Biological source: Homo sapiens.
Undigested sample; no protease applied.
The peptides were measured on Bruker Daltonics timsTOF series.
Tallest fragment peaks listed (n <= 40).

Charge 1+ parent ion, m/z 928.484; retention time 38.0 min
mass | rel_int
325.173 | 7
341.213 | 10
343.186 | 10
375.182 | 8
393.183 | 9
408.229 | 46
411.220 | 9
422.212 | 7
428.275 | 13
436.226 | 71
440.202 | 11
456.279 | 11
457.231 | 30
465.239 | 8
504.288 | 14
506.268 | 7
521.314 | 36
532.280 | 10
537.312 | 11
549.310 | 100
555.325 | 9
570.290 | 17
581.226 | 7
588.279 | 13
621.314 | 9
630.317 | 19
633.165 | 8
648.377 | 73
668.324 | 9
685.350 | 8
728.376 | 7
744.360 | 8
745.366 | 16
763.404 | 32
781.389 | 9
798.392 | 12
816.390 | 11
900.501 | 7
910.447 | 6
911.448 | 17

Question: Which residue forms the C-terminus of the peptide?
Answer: Phenylalanine, F.

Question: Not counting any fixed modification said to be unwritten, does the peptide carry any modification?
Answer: No reportable modification.

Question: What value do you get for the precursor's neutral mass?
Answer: Take the m/z, subtract 1.00728, multiply what remains by 1, and you get 927.477 Da.

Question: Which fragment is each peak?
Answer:
408.229 a4
436.226 b4
465.239 internal HIVD
521.314 a5
532.280 b5-NH3
549.310 b5
630.317 y5
648.377 b6
744.360 y6
763.404 b7
911.448 precursor-NH3

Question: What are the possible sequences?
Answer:
1. AINHIVDF - 99%

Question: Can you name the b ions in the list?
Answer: b4, b5, b6 and b7.